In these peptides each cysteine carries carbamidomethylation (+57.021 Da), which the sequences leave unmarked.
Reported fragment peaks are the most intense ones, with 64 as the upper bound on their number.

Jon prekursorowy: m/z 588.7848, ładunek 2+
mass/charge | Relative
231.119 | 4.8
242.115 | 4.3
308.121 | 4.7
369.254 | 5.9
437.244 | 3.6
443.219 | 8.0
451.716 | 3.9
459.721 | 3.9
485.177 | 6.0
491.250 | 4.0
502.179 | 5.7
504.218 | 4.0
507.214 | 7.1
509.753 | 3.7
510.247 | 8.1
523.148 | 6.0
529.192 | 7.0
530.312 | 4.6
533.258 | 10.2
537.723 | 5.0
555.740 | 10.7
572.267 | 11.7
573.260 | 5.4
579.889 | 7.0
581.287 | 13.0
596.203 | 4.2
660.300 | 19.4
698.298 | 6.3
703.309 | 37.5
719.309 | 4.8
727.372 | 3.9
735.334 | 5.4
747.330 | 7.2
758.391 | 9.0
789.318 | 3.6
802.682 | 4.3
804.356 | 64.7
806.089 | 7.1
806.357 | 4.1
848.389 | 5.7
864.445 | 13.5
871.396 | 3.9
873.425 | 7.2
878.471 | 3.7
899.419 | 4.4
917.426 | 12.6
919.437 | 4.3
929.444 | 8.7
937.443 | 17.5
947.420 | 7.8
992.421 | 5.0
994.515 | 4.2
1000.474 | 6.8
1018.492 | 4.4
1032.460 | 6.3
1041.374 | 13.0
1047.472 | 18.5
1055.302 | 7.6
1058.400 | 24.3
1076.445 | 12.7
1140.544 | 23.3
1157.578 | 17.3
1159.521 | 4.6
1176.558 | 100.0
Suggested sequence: TGTITMEHMR
Posterior probability: 0.99
Formula: C47H81N15O16S2 | Error: +10.5 ppm | Matched intensity: 40% | Backbone bonds with an ion: 7 of 9 | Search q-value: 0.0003 | Protein: Voltage-gated Ion Channel (VIC) Superfamily (AM587_10007864, W2IPR5) | Residues: 289-298 | Species: Phytophthora nicotianae | Neutral mass: 1175.555 Da | Residues the ladder does not order: T1-G2, M9-R10
Explained peaks:
b3-H2O+	242.115
y3+	443.219
y8++	509.753
int MEHM	529.192
y4+	572.267
y5+	703.309
y6+	804.356
b8+	871.396
y7-H2O+	899.419
y7+	917.426
y8-H2O+	1000.474
y8+	1018.492
prec+	1176.558

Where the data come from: The specimen is from Phytophthora nicotianae. Experimental condition: material: zoospore flagella membrane fraction; time: zoospore stage; medium: V8 liquid medium, then 2% water agar for 7 days, zoospores released in water; extract: membrane-enriched (Mem-PER), SDS-PAGE gel band in-gel tryptic digest. The protease here was trypsin. Data were collected on timsTOF Pro.